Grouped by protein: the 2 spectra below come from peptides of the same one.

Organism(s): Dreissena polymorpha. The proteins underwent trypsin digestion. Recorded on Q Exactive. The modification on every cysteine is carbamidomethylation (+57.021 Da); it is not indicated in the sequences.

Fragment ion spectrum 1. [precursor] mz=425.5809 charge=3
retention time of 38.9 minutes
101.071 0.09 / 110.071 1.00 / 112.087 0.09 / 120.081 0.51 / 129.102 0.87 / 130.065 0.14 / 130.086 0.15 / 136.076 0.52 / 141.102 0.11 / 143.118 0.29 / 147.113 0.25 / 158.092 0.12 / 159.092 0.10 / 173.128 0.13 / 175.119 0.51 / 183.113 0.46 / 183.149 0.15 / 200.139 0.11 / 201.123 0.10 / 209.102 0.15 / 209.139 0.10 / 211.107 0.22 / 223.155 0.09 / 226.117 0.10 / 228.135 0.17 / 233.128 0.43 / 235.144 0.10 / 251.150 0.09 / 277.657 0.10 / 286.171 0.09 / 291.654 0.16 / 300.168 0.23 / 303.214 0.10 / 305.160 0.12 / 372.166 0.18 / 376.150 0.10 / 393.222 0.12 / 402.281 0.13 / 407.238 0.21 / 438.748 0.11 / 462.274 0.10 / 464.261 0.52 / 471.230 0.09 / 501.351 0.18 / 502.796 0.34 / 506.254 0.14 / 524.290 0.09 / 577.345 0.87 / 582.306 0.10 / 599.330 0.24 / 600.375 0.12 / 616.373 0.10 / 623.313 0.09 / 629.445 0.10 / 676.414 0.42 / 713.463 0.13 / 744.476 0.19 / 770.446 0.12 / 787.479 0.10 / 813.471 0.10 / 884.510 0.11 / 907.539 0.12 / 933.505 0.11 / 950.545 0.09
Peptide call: KVYAHVLAAFR (strong)
Ions assigned: 175.12 -> y1; 393.22 -> y3; 464.26 -> y4; 577.35 -> y5; 676.41 -> y6; 813.47 -> y7; 407.24 -> y7++; 884.51 -> y8; 524.29 -> y9++; 462.27 -> b4; 599.33 -> b5; 300.17 -> b5++; 158.09 -> y1-NH3; 305.16 -> y2-NH3; 582.31 -> b5-NH3; 291.65 -> b5-NH3++; 209.10 -> internal AH; 372.17 -> internal YAH; 110.07 -> imm. H; 112.09 -> imm. R-NH3; 120.08 -> imm. F; 136.08 -> imm. Y

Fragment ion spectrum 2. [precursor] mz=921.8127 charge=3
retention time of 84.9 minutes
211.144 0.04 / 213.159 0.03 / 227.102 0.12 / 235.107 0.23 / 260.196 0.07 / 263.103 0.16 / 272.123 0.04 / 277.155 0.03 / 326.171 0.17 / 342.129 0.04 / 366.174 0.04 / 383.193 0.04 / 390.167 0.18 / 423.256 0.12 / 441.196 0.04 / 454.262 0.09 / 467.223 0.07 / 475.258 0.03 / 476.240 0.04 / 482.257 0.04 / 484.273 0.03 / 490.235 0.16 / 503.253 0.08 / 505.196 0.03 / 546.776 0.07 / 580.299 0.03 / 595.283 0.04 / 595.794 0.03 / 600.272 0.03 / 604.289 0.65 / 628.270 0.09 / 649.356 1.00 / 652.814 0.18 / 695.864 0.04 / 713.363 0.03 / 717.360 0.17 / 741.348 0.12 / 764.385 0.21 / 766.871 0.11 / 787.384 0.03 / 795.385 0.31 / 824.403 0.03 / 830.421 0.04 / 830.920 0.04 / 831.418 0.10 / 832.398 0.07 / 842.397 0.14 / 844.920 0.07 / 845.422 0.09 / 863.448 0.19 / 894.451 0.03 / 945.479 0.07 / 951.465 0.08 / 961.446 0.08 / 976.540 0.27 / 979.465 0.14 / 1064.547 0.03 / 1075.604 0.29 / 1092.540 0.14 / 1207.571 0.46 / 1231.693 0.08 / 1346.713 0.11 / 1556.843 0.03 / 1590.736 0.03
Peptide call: DFIDHLTHIDPIDGVVLVDPEYLK (very strong)
Ions assigned: 260.20 -> y2; 423.26 -> y3; 649.36 -> y5; 764.39 -> y6; 863.45 -> y7; 976.54 -> y8; 1075.60 -> y9; 1231.69 -> y11; 1346.71 -> y12; 1556.84 -> y14; 263.10 -> b2; 628.27 -> b5; 741.35 -> b6; 842.40 -> b7; 979.47 -> b8; 490.24 -> b8++; 1092.54 -> b9; 546.78 -> b9++; 1207.57 -> b10; 604.29 -> b10++; 652.81 -> b11++; 766.87 -> b13++; 795.39 -> b14++; 844.92 -> b15++; 894.45 -> b16++; 824.40 -> b7-H2O; 961.45 -> b8-H2O; 595.28 -> b10-H2O++; 235.11 -> a2; 600.27 -> a5; 713.36 -> a6; 951.47 -> a8; 1064.55 -> a9; 211.14 -> internal PI; 213.16 -> internal VL; 227.10 -> internal PE; 272.12 -> internal DGV; 277.16 -> internal YL; 326.17 -> internal IDP; 342.13 -> internal DPE; 366.17 -> internal IDH; 383.19 -> internal PIDG; 390.17 -> internal PEY; 441.20 -> internal DPID; 467.22 -> internal DHLT; 482.26 -> internal PIDGV; 503.25 -> internal PEYL; 505.20 -> internal DPEY; 845.42 -> b15++ iso1

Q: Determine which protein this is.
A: Arrestin C-terminal-like domain-containing protein (DPMN_134151, A0A9D4FWQ1).

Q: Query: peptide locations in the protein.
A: DFIDHLTHIDPIDGVVLVDPEYLK (28-51), KVYAHVLAAFR (54-64).

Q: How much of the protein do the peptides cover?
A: They cover 8% of the protein, 35 of its 419 residues.